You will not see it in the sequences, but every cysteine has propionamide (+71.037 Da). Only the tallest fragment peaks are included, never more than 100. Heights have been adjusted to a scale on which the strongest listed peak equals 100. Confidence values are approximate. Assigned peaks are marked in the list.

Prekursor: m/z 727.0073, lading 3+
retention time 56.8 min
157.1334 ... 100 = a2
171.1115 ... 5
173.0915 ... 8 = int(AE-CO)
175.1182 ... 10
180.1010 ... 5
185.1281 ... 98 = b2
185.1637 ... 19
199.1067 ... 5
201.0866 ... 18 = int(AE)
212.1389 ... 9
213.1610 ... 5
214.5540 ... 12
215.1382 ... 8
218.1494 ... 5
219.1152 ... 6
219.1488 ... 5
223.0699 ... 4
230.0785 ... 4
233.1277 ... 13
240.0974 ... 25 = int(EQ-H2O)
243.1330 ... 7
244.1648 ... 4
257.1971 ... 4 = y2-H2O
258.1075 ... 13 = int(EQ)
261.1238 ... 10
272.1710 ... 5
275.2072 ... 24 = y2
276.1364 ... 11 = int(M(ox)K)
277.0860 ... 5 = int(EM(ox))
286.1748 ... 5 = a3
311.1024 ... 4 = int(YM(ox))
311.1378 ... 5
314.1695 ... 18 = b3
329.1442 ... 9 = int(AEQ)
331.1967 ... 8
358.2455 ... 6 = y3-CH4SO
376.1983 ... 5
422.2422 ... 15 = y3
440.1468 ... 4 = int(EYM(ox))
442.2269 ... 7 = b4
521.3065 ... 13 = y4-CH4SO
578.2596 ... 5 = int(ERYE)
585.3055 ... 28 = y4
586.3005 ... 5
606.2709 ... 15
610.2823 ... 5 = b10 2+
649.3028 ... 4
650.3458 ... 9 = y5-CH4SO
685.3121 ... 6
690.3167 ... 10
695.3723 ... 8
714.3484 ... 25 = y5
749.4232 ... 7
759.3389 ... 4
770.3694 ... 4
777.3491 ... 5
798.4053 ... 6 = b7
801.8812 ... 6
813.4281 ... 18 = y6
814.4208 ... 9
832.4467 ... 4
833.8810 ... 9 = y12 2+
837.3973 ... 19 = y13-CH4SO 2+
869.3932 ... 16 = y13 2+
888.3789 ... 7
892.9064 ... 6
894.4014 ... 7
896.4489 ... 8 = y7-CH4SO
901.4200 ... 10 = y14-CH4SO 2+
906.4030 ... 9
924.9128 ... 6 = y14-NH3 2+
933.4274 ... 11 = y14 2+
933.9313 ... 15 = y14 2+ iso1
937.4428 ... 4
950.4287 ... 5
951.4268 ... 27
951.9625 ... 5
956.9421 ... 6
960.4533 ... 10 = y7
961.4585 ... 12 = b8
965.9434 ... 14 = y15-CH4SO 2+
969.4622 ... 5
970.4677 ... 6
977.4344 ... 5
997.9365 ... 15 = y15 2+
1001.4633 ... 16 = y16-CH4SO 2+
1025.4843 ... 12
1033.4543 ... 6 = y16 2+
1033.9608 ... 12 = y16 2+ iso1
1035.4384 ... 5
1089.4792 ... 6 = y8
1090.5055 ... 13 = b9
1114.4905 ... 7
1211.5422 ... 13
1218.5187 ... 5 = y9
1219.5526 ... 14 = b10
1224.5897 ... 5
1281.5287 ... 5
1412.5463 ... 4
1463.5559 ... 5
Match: LAEQAERYEEM(ox)VEYM(ox)KK (prob. 0.99)
Intensity explained: 64%
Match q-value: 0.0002
Neutral mass: 2178.000 Da
Order not shown by the fragments: E6-R7

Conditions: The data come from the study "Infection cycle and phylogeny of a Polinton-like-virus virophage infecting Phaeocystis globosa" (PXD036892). Digestion of the proteins employed trypsin. Frag. method: HCD.